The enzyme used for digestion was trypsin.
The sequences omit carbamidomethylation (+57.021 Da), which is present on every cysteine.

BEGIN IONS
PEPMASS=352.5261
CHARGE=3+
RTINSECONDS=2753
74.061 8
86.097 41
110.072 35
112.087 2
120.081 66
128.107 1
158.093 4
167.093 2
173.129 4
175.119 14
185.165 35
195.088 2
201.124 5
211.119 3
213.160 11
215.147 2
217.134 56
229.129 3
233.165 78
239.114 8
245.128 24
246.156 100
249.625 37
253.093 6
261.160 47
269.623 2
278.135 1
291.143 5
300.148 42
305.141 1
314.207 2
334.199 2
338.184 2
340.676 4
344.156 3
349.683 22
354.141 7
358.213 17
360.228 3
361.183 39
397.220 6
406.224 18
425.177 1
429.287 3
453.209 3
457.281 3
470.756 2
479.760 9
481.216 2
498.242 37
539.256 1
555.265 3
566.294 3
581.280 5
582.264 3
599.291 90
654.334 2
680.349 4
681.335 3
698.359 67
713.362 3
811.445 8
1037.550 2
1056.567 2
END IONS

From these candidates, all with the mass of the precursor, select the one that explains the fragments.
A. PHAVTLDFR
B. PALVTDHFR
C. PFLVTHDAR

C
Count the b and y ions that match: 2 for A, 2 for B and 15 for C.

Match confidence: 0.99
Peak labels: 246.16 y(2); 599.29 y(5); 233.17 int(FL-CO); 698.36 y(6); 120.08 F immonium; 217.13 a(2); 261.16 int(FL); 300.15 y(5)++; 86.10 L/I immonium; 361.18 y(3); 498.24 y(4); 249.63 y(4)++; 185.17 int(LV-CO); 110.07 H immonium; 245.13 b(2); 349.68 y(6)++; 406.22 y(7)++; 358.21 b(3); 175.12 y(1); 213.16 int(LV); 479.76 y(8)++; 811.45 y(7); 74.06 T immonium; 239.11 int(TH); 354.14 int(THD); 253.09 int(HD); 397.22 y(7)-H2O++; 291.14 y(5)-H2O++; 581.28 y(5)-H2O; 201.12 int(VT); 680.35 y(6)-H2O; 173.13 int(VT-CO); 340.68 y(6)-H2O++; 158.09 y(1)-NH3; 453.21 int(VTHD); 211.12 int(TH-CO); 457.28 b(4); 582.26 y(5)-NH3; 229.13 y(2)-NH3; 681.34 y(6)-NH3; 429.29 a(4); 360.23 int(FLV); 344.16 y(3)-NH3; 481.22 y(4)-NH3; 314.21 int(LVT); 470.76 y(8)-H2O++; 112.09 R-NH3 immonium; 338.18 int(VTH); 425.18 int(THDA)